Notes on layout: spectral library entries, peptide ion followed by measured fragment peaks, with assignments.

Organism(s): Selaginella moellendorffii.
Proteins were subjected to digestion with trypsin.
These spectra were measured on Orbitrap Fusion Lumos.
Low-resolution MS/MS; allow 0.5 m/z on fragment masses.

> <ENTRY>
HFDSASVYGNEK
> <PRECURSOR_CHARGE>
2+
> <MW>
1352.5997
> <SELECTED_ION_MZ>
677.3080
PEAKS
285.2: 14 b2 / 610.4: 8 y5 / 613.7: 14
620.0: 9 / 624.0: 10 / 628.3: 12
632.2: 17 / 633.5: 11 / 637.5: 12
642.0: 16 / 642.9: 20 / 644.4: 14
645.5: 12 / 646.7: 11 / 650.3: 15
652.8: 13 / 655.3: 14 / 656.6: 21
657.5: 24 / 658.6: 28 / 659.6: 36
660.6: 14 / 661.8: 9 / 662.7: 25
664.7: 30 / 666.0: 26 / 667.7: 57
668.7: 100 parent-H2O 2+ / 669.5: 14 / 726.5: 8 b7-H2O
796.5: 12 y7 / 799.9: 10 / 805.7: 8
908.9: 10 / 954.6: 21 y9 / 999.8: 13
1069.7: 40 y10 / 1070.7: 15 y10 isotope / 1216.9: 18 y11
1218.0: 10 y11 isotope
Match confidence: 99%

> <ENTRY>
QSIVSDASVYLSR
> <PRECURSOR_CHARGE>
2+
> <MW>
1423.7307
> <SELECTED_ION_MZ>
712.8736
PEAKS
538.5: 7 y4 / 588.5: 11 / 589.6: 10
637.8: 10 y5 / 638.7: 15 / 639.6: 8
646.7: 8 / 684.7: 6 / 687.8: 15
688.7: 13 / 689.5: 9 / 691.7: 7
695.3: 11 / 701.1: 10 / 704.3: 100 parent-H2O 2+
705.2: 16 / 760.6: 7 / 761.6: 8
762.6: 7 / 773.4: 7 / 801.5: 14
802.2: 7 / 818.6: 9 / 821.7: 6
837.8: 7 / 852.6: 6 / 859.5: 7
860.7: 6 / 861.7: 6 / 910.7: 6 y8
918.9: 9 / 935.7: 6 / 965.7: 10
966.7: 7 / 997.7: 16 y9 / 998.7: 11 y9 isotope
1036.7: 9 / 1037.7: 7 / 1096.8: 7 y10
1097.8: 5 y10 isotope
Match confidence: 99%

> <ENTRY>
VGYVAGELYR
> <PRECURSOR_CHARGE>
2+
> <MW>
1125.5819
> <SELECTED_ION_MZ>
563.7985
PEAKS
320.3: 21 b3 / 324.2: 13 / 338.3: 9 y2
391.4: 31 a4 / 419.3: 21 b4 / 451.3: 12 y3
462.4: 10 a5 / 470.7: 9 / 485.9: 21 y8 2+
486.5: 13 / 490.4: 45 b5 / 491.6: 11 b5 isotope
505.7: 26 / 545.6: 16 / 546.5: 15
547.6: 12 / 552.2: 78 / 553.3: 9
554.3: 68 / 555.1: 78 parent-H2O 2+ / 580.4: 9 y4
637.5: 100 y5 / 638.5: 23 y5 isotope / 705.1: 12
708.5: 100 y6 / 709.5: 42 y6 isotope / 730.7: 11
789.6: 14 b8 / 801.7: 38 / 802.6: 31
803.6: 10 / 807.6: 33 y7 / 808.6: 14 y7 isotope
837.6: 9 / 838.6: 12 / 862.7: 10
881.6: 11 / 882.7: 10 / 987.8: 12
988.8: 12
Match confidence: 99%

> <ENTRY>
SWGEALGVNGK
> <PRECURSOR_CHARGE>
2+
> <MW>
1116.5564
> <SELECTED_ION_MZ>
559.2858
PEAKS
246.2: 9 a2 / 274.2: 20 b2 / 318.3: 12 y3
425.4: 10 / 426.4: 8 / 442.5: 14 b4-H2O
443.4: 42 / 444.3: 25 / 460.3: 6 b4
474.4: 33 y5 / 475.4: 8 y5 isotope / 513.3: 6 b5-H2O
516.1: 8 y10 2+ / 531.4: 8 b5 / 532.4: 8
541.2: 7 / 542.1: 7 / 546.7: 10
547.5: 7 / 548.4: 7 / 549.8: 14
550.7: 42 parent-H2O 2+ / 552.7: 13 / 587.5: 19 y6
626.4: 10 b6-H2O / 630.6: 8 / 644.5: 16 b6
658.6: 22 y7 / 659.6: 7 y7 isotope / 687.7: 6
737.8: 9 / 745.3: 21 / 746.1: 10
773.0: 8 / 773.7: 9 / 782.6: 7 b8-H2O
800.6: 13 b8 / 844.6: 100 y9 / 845.6: 39 y9 isotope
858.8: 6
Match confidence: 99%